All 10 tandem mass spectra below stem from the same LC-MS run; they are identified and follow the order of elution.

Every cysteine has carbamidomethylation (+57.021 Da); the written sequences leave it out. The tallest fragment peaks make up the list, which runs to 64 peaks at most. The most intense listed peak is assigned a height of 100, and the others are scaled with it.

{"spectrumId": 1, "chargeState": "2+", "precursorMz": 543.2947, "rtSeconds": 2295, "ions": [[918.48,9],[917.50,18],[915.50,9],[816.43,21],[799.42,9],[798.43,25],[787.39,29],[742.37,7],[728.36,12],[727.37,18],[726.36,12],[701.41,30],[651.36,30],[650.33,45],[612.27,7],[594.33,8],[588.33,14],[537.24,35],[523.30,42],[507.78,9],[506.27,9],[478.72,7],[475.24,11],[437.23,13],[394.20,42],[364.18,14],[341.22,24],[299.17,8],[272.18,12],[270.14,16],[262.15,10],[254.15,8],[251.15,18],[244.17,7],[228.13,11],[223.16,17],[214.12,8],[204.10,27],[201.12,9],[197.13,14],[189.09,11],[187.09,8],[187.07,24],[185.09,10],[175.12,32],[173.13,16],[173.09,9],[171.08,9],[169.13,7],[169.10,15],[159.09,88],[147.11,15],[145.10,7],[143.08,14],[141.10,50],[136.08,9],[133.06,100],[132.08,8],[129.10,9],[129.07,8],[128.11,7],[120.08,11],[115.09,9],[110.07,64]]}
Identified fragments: immonium F = 120.08, b2-18 = 171.08, y1 = 175.12, b2 = 189.09, y5^2+ = 262.15, b3-18 = 270.14, y5-17 = 506.27, y5 = 523.30, y6 = 594.33, y7 = 651.36, y8 = 798.43
Ranked matches:
- TSVFGAPPPGR: 90%
Molecular formula: C49H76N14O14
Calculated mass: 1084.5665 Da
Bond coverage: 6 of 10
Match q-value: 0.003
Taxon: Chlamydomonas reinhardtii
Observed mass: 1084.575 Da
Residues the ladder does not order: T1-S2, P7-G10

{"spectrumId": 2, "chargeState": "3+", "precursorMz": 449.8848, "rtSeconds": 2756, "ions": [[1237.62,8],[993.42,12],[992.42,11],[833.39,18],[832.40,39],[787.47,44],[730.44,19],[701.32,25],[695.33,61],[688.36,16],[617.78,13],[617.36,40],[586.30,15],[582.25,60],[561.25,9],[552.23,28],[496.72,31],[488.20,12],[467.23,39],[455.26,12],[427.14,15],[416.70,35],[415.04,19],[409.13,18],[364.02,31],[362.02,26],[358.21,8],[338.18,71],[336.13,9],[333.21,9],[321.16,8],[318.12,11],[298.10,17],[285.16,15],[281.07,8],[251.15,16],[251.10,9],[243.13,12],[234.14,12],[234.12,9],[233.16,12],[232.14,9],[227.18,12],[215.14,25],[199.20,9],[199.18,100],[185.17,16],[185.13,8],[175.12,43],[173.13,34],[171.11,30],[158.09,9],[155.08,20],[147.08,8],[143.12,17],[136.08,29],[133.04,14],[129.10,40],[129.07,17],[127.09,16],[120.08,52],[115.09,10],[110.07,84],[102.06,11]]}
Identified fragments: immonium E = 102.06, immonium H = 110.07, immonium C(cam) = 133.04, immonium Y = 136.08, y1-17 = 158.09, y1 = 175.12, a2 = 199.18, internal LE-28 = 215.14, b2 = 227.18, internal LE = 243.13, internal HL = 251.15, internal CH = 298.10, y2-17 = 321.16, y2 = 338.18, internal ECH-18 = 409.13, y6^2+ = 416.70, internal ECH = 427.14, y3 = 467.23, y7-17^2+ = 488.20, y7^2+ = 496.72, y8-18^2+ = 552.23, y4 = 582.25, y9^2+ = 617.78, y5 = 695.33, y6 = 832.40, y7 = 992.42, y7 isotope = 993.42
Ranked matches:
- LLECHLDEYR: 99%
Molecular formula: C58H90N16O19S
Calculated mass: 1346.6289 Da
Bond coverage: 9 of 9
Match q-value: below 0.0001
Observed mass: 1346.633 Da
Residues the ladder does not order: none

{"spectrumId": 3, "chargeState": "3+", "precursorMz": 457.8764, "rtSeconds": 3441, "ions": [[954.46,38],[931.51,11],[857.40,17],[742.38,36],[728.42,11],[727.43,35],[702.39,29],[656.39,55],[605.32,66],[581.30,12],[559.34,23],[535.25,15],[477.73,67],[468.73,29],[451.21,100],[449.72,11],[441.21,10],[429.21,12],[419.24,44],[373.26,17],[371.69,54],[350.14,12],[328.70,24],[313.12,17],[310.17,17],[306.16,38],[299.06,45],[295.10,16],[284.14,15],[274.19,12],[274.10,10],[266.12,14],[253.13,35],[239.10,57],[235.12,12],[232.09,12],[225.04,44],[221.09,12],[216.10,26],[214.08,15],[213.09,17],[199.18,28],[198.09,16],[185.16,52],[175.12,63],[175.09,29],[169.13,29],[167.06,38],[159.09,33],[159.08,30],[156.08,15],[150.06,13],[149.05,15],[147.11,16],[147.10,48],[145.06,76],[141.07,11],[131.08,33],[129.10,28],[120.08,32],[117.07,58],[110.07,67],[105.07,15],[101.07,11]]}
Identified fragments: immonium H = 110.07, a2 = 117.07, b2 = 145.06, immonium W = 159.09, y1 = 175.12, internal GSA-18 = 198.09, b3-18 = 214.08, internal GSA = 216.10, b3 = 232.09, internal SAD = 274.10, y2 = 306.16, internal PDH = 350.14, y5^2+ = 371.69, y3 = 419.24, y6^2+ = 429.21, y7-18^2+ = 468.73, y7^2+ = 477.73, y8^2+ = 535.25, y4 = 605.32, y5 = 742.38, y7 = 954.46
Ranked matches:
- SGSADPDHWIMR: 99%
Molecular formula: C58H86N18O19S
Calculated mass: 1370.6037 Da
Bond coverage: 10 of 11
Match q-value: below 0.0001
Taxon: Chlamydomonas reinhardtii
Observed mass: 1370.607 Da
Residues the ladder does not order: S1-G2

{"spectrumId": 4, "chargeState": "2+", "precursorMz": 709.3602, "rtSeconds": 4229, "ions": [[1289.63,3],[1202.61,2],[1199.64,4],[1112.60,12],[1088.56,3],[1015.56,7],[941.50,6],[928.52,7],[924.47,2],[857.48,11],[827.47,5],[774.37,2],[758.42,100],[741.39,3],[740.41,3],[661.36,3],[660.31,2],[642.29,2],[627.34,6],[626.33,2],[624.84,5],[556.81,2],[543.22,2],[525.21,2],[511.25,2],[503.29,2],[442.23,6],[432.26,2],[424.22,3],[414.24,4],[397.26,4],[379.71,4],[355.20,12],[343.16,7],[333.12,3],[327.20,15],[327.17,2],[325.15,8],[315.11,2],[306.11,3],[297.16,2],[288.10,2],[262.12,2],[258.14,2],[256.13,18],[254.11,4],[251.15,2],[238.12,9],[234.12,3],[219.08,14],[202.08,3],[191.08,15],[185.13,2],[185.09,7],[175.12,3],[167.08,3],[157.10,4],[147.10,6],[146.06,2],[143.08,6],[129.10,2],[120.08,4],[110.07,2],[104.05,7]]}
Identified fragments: immonium M = 104.05, internal AA = 143.08, internal SP-28 = 157.10, internal SP-18 = 167.08, y1 = 175.12, internal SP = 185.09, a2 = 191.08, b2 = 219.08, internal PSA-18 = 238.12, internal PSA = 256.13, internal SAV = 258.14, b3-18 = 288.10, b3 = 306.11, internal PSAA = 327.17, internal SPSA = 343.16, internal PSAV = 355.20, y8^2+ = 379.71, y4 = 432.26, y5 = 503.29, b6-18 = 543.22, y12^2+ = 556.81, b7-18 = 642.29, b7 = 660.31, y7 = 661.36, y8-17 = 741.39, y8 = 758.42, y9 = 857.48, y10 = 928.52, y11 = 1015.56, y12 = 1112.60, y13 = 1199.64
Ranked matches:
- SMSPSAVPSAASLGR: 99%
Molecular formula: C58H100N18O21S
Calculated mass: 1416.7031 Da
Bond coverage: 10 of 14
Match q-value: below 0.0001
Taxon: Chlamydomonas reinhardtii
Observed mass: 1416.706 Da
Residues the ladder does not order: S1-M2, S9-A10, S12-G14

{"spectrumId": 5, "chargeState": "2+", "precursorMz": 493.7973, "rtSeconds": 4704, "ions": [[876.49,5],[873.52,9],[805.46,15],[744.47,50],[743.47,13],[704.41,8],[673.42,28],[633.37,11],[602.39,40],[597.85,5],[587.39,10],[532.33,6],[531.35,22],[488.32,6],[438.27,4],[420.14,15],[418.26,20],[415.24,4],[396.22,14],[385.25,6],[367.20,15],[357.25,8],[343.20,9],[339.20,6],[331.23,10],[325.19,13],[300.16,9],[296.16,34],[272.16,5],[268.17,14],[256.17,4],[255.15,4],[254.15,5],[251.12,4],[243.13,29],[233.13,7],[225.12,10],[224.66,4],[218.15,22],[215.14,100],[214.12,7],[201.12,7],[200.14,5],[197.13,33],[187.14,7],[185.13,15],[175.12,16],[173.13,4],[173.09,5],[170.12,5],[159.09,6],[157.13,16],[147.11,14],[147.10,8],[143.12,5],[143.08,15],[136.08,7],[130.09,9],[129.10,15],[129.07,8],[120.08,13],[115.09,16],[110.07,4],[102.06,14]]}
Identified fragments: a1 = 102.06, internal AA-28 = 115.09, y1-18 = 129.10, y1-17 = 130.09, internal AA = 143.08, y1 = 147.11, internal LA-28 = 157.13, internal LA = 185.13, y2-18 = 200.14, y2-17 = 201.12, internal AAA = 214.12, a2 = 215.14, y2 = 218.15, b2-18 = 225.12, b2 = 243.13, internal LAA = 256.17, b3-18 = 296.16, y3 = 331.23, internal AALS = 343.20, b4-18 = 367.20, y4 = 418.26, y5 = 531.35, y6 = 602.39, y7 = 673.42, y8 = 744.47
Ranked matches:
- ELAAALSLAK: 99%
Molecular formula: C44H79N11O14
Calculated mass: 985.5808 Da
Bond coverage: 8 of 9
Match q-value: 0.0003
Taxon: Chlamydomonas reinhardtii
Observed mass: 985.580 Da
Residues the ladder does not order: E1-L2
Further peaks fit a co-eluting peptide: LEGVVTVLR/2 at m/z 493.31, with y1 = 175.12, b3 = 300.16, y4 = 488.32, y5 = 587.39, y7 = 743.47

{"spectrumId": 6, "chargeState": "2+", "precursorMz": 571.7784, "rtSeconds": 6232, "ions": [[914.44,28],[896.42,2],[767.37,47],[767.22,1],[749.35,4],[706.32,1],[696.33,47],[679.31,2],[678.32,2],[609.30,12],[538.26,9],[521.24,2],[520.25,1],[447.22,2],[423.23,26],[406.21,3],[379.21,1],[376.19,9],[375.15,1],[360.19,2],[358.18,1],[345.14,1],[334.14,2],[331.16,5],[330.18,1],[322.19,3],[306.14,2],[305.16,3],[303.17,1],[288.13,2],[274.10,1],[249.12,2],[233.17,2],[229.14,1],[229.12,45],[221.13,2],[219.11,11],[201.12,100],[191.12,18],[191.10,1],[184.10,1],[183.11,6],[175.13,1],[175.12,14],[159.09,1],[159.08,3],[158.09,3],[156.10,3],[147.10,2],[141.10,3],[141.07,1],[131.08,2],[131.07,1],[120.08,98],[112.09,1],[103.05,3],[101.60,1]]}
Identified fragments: immonium R-17 = 112.09, immonium F = 120.08, internal AS-28 = 131.08, internal AS-18 = 141.07, y1-17 = 158.09, internal AS = 159.08, y1 = 175.12, internal FA-28 = 191.12, a2 = 201.12, internal FA = 219.11, internal TF-28 = 221.13, b2 = 229.12, internal TF = 249.12, internal SAD = 274.10, internal FAS-18 = 288.13, y2-17 = 305.16, internal FAS = 306.14, y2 = 322.19, internal ASAD = 345.14, b3-18 = 358.18, internal SADT = 375.15, b3 = 376.19, y3-17 = 406.21, y3 = 423.23, b4 = 447.22, y4-18 = 520.25, y4-17 = 521.24, y4 = 538.26, y5 = 609.30, y6-18 = 678.32, y6-17 = 679.31, y6 = 696.33, y7-18 = 749.35, y7 = 767.37, y8-18 = 896.42, y8 = 914.44
Ranked matches:
- DLFASADTFR: 99%
Molecular formula: C51H75N13O17
Calculated mass: 1141.5404 Da
Bond coverage: 8 of 9
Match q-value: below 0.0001
Observed mass: 1141.542 Da
Residues the ladder does not order: D1-L2

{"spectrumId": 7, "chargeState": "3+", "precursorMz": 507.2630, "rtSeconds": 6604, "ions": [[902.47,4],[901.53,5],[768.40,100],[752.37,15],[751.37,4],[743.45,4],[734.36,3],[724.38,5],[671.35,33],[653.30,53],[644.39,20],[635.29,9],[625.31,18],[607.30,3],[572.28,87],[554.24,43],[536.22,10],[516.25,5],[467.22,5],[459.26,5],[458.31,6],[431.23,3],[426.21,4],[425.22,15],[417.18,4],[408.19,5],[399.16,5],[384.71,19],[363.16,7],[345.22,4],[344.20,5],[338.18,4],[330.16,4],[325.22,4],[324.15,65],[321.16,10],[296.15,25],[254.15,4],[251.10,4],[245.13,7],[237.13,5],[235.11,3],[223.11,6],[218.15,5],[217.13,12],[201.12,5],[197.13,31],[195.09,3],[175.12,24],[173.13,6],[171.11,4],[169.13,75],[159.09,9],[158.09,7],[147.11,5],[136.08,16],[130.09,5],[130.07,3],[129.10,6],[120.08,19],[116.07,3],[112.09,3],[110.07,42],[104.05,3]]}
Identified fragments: immonium H = 110.07, immonium R-17 = 112.09, immonium F = 120.08, immonium Y = 136.08, y1-17 = 158.09, immonium W = 159.09, internal VP-28 = 169.13, y1 = 175.12, internal VP = 197.13, internal SY-28 = 223.11, internal FS = 235.11, internal SY = 251.10, a2 = 296.15, y2-17 = 321.16, b2 = 324.15, internal TEV = 330.16, y2 = 338.18, internal PVF = 344.20, y6^2+ = 384.71, internal WTE-18 = 399.16, y3-17 = 408.19, internal WTE = 417.18, y3 = 425.22, internal PVFS = 431.23, internal WTEV = 516.25, b4-18 = 536.22, b4 = 554.24, y4 = 572.28, a5 = 625.31, b5-18 = 635.29, b5 = 653.30, y5 = 671.35, a6 = 724.38, b6-18 = 734.36, y6-17 = 751.37, b6 = 752.37, y6 = 768.40
Ranked matches:
- HWTEVVPVFSYR: 99%
Molecular formula: C73H102N18O18
Calculated mass: 1518.7619 Da
Bond coverage: 9 of 11
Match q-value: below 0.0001
Taxon: Chlamydomonas reinhardtii
Observed mass: 1518.767 Da
Residues the ladder does not order: H1-W2, T3-E4

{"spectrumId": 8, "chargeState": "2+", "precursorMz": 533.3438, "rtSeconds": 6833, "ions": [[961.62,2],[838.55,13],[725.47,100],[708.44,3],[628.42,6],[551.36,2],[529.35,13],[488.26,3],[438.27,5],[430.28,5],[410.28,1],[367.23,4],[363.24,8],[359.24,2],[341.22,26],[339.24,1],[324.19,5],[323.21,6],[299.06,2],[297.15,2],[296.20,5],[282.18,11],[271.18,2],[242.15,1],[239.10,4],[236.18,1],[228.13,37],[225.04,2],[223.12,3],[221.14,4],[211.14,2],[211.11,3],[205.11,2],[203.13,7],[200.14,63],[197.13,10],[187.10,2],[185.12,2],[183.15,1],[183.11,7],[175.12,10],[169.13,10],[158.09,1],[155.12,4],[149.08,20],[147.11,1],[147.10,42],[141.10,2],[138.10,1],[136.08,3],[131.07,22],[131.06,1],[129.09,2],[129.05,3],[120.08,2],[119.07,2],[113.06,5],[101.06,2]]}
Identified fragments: y1-17 = 158.09, internal PV-28 = 169.13, y1 = 175.12, internal LP-28 = 183.15, internal PV = 197.13, a2 = 200.14, b2-17 = 211.11, internal LP = 211.14, b2 = 228.13, internal VAA = 242.15, y2-17 = 271.18, internal PVV = 296.20, b3-18 = 323.21, b3-17 = 324.19, b3 = 341.22, y3 = 359.24, y7^2+ = 363.24, internal PVVA = 367.23, a4 = 410.28, y4 = 430.28, b4 = 438.27, y5 = 529.35, internal PVVAAL = 551.36, y6 = 628.42, y7-17 = 708.44, y7 = 725.47, y8 = 838.55
Ranked matches:
- NLLPVVAALR: 99%
Molecular formula: C49H88N14O12
Calculated mass: 1064.6706 Da
Bond coverage: 7 of 9
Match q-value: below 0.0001
Taxon: Chlamydomonas reinhardtii
Observed mass: 1064.673 Da
Residues the ladder does not order: N1-L2, A8-L9

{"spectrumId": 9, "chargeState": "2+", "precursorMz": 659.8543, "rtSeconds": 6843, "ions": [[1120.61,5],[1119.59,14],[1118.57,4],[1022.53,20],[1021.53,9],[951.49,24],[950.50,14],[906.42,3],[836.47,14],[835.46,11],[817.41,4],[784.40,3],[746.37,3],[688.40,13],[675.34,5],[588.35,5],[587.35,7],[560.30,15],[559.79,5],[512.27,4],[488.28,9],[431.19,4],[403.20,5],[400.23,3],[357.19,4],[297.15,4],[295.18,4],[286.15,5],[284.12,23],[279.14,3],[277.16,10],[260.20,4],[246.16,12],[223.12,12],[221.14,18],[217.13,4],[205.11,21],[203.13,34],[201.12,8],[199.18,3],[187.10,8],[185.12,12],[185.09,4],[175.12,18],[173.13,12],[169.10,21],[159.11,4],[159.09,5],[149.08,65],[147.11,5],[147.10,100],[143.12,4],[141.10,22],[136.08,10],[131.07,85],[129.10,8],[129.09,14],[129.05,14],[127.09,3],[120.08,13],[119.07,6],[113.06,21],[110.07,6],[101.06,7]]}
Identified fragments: immonium F = 120.08, a2 = 173.13, y1 = 175.12, b2 = 201.12, y2-18 = 286.15, y4 = 488.28, y10^2+ = 559.79, y5 = 587.35, y6 = 688.40, y7 = 835.46, y8 = 950.50, y9 = 1021.53, y10 = 1118.57
Ranked matches:
- LSPADFTVALER: 99%
Molecular formula: C59H95N15O19
Calculated mass: 1317.6929 Da
Bond coverage: 8 of 11
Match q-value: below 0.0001
Taxon: Chlamydomonas reinhardtii
Observed mass: 1317.694 Da
Residues the ladder does not order: L1-S2, A9-E11

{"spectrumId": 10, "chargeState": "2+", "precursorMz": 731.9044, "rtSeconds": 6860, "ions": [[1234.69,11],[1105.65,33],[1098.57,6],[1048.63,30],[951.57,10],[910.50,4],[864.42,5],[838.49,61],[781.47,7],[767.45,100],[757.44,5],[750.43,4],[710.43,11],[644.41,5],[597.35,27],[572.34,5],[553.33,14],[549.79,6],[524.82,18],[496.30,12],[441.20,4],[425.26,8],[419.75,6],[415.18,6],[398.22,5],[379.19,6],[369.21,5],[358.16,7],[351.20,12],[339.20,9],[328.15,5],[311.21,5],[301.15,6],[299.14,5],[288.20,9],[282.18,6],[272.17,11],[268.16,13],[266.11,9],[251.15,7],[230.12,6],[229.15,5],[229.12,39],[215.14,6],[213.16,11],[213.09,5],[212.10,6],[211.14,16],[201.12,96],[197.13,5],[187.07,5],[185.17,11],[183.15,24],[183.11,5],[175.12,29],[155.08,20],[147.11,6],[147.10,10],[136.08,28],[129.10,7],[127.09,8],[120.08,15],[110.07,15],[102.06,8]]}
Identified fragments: immonium E = 102.06, immonium H = 110.07, internal GP-28 = 127.09, internal GP = 155.08, y1 = 175.12, internal PL-28 = 183.15, internal EG = 187.07, internal LT-18 = 197.13, a2 = 201.12, internal PL = 211.14, internal LT = 215.14, b2 = 229.12, internal HL = 251.15, internal GPL = 268.16, internal PLA = 282.18, y2 = 288.20, internal GPLA = 339.20, b3 = 358.16, b4 = 415.18, y8^2+ = 419.75, y3 = 425.26, y4 = 496.30, y10^2+ = 524.82, y11^2+ = 553.33, y5 = 597.35, y6 = 710.43, y7-17 = 750.43, y7 = 767.45, y8 = 838.49, y9 = 951.57, y10 = 1048.63, y11 = 1105.65, y12 = 1234.69
Ranked matches:
- DLEGPLAGLTAHLR: 99%
Molecular formula: C64H107N19O20
Calculated mass: 1461.7940 Da
Bond coverage: 12 of 13
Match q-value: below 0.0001
Taxon: Chlamydomonas reinhardtii
Observed mass: 1461.794 Da
Residues the ladder does not order: D1-L2

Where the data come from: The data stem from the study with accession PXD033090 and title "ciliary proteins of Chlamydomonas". Sample species: Chlamydomonas reinhardtii. Sample details: strain: 21gr (CC-1690, mt+); genotype: wild type; material: cilia. Proteins were cut into peptides with trypsin. Acquisition: HCD on Q Exactive HF.